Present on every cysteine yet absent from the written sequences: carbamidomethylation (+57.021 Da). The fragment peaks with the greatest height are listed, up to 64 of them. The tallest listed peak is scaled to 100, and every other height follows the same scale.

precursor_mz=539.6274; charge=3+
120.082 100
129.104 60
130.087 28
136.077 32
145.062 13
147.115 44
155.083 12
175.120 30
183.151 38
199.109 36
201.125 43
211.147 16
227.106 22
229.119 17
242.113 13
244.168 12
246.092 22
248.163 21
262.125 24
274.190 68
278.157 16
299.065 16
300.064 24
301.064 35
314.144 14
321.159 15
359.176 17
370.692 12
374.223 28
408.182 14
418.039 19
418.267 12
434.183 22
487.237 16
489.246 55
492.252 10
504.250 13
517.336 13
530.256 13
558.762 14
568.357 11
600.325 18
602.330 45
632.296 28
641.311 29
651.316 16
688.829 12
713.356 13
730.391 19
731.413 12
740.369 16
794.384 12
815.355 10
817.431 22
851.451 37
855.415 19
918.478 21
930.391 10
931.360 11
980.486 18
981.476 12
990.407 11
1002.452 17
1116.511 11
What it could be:
#1 MNIQLVTSQIDAQR, probability 99%
Molecular formula: C67H117N21O23S
Monoisotopic mass: 1615.8352 Da
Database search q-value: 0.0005
Protein: THO complex subunit 4 (ALYREF, Q86V81)
Protein's organism: Homo sapiens
Neutral mass: 1615.860 Da
Cleavage: one end was not made by the enzyme
Order not fixed by the main ion series: M1-N2, A12-Q13
Fragment annotation: y1 175.120; y3 374.223; y4 489.246; y5 602.330; y6 730.391; y7 817.431; y8 918.478; b2 246.092; b3 359.176; b4 487.237; b5 600.325; y6-NH3 713.356

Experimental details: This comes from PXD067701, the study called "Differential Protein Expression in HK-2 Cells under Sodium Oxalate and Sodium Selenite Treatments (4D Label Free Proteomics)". organism=Homo sapiens. Conditions of this sample: strain: HK-2; material: cells. Proteolysis: trypsin. Fragmentation was carried out by HCD, with Q Exactive as the instrument.